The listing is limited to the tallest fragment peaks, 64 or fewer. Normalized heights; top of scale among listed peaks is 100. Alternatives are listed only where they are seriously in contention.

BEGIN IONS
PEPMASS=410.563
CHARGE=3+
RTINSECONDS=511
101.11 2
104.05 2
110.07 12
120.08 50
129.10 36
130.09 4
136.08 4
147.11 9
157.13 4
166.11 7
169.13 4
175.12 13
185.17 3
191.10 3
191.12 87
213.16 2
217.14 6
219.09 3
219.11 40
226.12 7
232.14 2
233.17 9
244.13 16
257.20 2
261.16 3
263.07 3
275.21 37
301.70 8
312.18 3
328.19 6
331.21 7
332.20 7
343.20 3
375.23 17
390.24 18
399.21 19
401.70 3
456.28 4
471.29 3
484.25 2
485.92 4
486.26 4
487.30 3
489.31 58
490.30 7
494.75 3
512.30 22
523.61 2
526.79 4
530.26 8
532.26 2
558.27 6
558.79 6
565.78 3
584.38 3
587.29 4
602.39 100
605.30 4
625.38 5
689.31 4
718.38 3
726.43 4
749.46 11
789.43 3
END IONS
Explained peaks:
m/z 175.12: y1
m/z 312.18: y2
m/z 399.21: y3
m/z 512.30: y4
m/z 625.38: y5
m/z 726.43: y6
m/z 494.75: y8(2+)
m/z 558.79: y9(2+)
m/z 605.30: b5
m/z 718.38: b6
m/z 587.29: b5-18
m/z 101.11: immonium K
m/z 104.05: immonium M
m/z 110.07: immonium H
Interpretation: IKDM[+15.9949]TLLSHR, 90%
Mods: oxidation on M4 | Formula: C52H92N16O16S | Calculated monoisotopic mass: 1228.6598 Da | Intensity explained: 14% | Bonds covered: 8 of 9 | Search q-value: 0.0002 | Protein: Predicted RNA-binding protein (DEACI_1325, A0A8S0WF50) | Protein positions: 47-56 | Taxon: Acididesulfobacillus acetoxydans | Neutral mass: 1228.667 Da | Order taken from the database: D3-M4

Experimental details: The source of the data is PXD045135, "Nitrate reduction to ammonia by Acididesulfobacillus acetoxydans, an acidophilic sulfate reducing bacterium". The sample originates from Acididesulfobacillus acetoxydans. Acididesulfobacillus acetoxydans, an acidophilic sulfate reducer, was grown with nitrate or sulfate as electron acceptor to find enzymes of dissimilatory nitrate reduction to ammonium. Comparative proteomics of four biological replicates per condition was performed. Sample conditions: strain: DSM 29876; material: cells; medium: anoxic basal medium with glycerol and yeast extract; time: mid-exponential phase; treatment: nitrate as electron acceptor (20 mM nitrate). Protein digestion was performed with trypsin. Instrument: Orbitrap Exploris 480; fragmentation: HCD.